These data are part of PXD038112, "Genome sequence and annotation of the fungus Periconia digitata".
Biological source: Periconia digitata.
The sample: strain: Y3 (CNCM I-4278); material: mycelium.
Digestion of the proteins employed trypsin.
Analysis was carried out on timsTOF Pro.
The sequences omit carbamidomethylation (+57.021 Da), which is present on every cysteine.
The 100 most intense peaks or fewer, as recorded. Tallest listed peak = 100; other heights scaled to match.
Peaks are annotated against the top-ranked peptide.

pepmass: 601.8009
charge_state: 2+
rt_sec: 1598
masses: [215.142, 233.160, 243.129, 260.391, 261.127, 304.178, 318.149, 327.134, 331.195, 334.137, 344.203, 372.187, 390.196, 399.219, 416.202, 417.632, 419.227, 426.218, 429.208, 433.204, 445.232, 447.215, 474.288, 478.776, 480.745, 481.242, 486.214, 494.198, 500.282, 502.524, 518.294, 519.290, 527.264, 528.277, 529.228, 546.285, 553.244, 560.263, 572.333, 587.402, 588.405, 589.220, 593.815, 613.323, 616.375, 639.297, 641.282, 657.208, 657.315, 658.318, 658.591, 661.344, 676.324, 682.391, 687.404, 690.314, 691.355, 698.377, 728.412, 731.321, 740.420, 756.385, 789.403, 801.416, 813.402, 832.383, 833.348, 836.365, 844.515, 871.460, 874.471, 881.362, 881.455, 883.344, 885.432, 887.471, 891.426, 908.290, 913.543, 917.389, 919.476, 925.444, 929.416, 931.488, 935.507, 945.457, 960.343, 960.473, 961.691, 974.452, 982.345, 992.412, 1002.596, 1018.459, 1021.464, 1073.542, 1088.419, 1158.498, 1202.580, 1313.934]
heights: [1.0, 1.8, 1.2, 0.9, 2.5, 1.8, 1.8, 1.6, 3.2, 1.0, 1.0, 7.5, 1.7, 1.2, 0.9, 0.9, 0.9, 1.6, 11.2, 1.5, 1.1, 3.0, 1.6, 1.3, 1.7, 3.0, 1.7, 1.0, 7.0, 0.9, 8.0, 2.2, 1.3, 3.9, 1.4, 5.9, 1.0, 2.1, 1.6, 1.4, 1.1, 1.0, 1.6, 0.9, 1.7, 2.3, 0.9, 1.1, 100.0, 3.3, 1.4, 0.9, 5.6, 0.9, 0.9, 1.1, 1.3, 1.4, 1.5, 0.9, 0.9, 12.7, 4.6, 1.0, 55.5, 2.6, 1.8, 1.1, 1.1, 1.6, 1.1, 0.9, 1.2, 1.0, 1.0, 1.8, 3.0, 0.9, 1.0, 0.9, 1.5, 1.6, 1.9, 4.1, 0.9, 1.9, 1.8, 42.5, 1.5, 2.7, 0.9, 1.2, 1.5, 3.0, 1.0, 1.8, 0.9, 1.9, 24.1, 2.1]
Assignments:
y3 +PSK 331.20
y5 +ND 560.26
y6 +P 657.32
y7 +V 756.39
y8 +G 813.40
y9 +F 960.47
y9(2+) 480.75
y10 +L 1073.54
b2 +EL 243.13
b3 +F 390.20
b4 +G 447.22
b5 +V 546.29
y6-H2O 639.30
b3-H2O 372.19
b4-H2O 429.21
b5-H2O 528.28
a2 215.14
a4 419.23
a5 518.29
y6 13C 658.32
Potential peptides:
1. ELFGVPNDPSK - near certain, 99%
Share of listed intensity explained: 64% | Bonds covered: 7 of 10 | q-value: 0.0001 | Protein's organism: Periconia digitata | Observed mass: 1201.587 Da | Order taken from the database: N7-D8, P9-K11